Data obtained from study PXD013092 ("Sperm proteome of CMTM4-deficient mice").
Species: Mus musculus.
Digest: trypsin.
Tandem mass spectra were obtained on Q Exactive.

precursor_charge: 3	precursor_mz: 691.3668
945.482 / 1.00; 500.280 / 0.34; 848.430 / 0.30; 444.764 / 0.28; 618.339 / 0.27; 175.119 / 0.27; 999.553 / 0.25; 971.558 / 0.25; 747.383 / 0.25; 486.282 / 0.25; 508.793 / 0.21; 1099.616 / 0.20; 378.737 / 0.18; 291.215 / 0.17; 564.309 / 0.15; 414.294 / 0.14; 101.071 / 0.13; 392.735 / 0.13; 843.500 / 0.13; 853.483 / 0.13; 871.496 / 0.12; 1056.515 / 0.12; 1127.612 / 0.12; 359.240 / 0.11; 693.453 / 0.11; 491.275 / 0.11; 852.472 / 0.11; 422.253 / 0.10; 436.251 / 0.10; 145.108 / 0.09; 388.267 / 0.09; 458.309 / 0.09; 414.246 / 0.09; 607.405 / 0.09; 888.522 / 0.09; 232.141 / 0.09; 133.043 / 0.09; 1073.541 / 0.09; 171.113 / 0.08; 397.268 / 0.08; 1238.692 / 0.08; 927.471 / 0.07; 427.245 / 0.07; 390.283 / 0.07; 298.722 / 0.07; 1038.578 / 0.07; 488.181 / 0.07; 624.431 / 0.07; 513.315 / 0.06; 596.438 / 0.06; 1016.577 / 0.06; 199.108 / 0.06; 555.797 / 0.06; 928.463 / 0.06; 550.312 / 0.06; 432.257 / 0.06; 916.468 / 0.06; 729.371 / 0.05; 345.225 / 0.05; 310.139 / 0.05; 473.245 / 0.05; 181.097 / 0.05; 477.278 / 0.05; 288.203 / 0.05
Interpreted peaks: 101.07 (immonium Q) | 133.04 (immonium C(cam)) | 145.11 (tag ion) | 171.11 (internal VA) | 175.12 (y(1)) | 181.10 (internal PT-H2O) | 199.11 (internal PT) | 288.20 (y(2)) | 359.24 (y(3)) | 392.74 (b(5)^2) | 397.27 (b(2)-NH3) | 414.29 (b(2)) | 427.25 (b(6)-H2O^2) | 436.25 (b(6)^2) | 458.31 (y(4)) | 473.25 (y(8)^2) | 488.18 (internal PTEC(+57.02)) | 491.28 (b(7)-H2O^2) | 500.28 (b(7)^2) | 555.80 (b(8)-NH3^2) | 564.31 (b(8)^2) | 596.44 (a(4)) | 607.41 (b(4)-NH3) | 618.34 (y(5)) | 624.43 (b(4)) | 729.37 (y(6)-H2O) | 747.38 (y(6)) | 843.50 (a(6)) | 848.43 (y(7)) | 853.48 (b(6)-H2O) | 871.50 (b(6)) | 927.47 (y(8)-H2O) | 928.46 (y(8)-NH3) | 945.48 (y(8)) | 971.56 (a(7)) | 999.55 (b(7)) | 1056.52 (y(9)-NH3) | 1073.54 (y(9)) | 1099.62 (a(8)) | 1127.61 (b(8))
Peptide: (+144.10)-LRPLC(+57.02)SQQPTEC(+57.02)VALR
How sure: near certain
Molecular formula: C84[13C]3H150N27[15N]O26S2
Mass error: -0.1 ppm
Organism: Mus musculus
Measured neutral mass: 2071.079 Da
Residues whose order the peaks leave open: L1-R2, P3-L4